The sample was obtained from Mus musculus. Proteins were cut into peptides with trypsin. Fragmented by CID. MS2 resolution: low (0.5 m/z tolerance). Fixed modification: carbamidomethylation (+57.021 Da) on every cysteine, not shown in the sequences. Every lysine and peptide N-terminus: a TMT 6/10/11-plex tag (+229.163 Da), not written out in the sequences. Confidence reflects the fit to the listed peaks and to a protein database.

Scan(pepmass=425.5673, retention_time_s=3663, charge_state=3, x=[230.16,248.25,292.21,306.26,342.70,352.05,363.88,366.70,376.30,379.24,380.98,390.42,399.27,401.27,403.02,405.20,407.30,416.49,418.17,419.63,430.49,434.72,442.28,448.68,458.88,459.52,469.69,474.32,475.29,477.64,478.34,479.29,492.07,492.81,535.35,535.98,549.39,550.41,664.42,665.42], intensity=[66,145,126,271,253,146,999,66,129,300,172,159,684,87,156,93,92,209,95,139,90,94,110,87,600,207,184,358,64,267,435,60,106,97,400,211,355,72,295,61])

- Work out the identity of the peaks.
  363.88 (b4++); 399.27 (b5++); 478.34 (y4+); 474.32 (b2+); 549.39 (y5+); 379.24 (y3+); 664.42 (y6+); 306.26 (b3++); 477.64 (b7++); 390.42 (b5-H2O++); 419.63 (parent-H2O+++); 401.27 (y7++); 550.41 (y5+ iso1); 475.29 (b2+ iso1); 665.42 (y6+ iso1); 479.29 (y4+ iso1)

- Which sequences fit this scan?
  LMHDAVGFR (0.99)

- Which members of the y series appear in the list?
  y3, y4, y5, y6 and y7.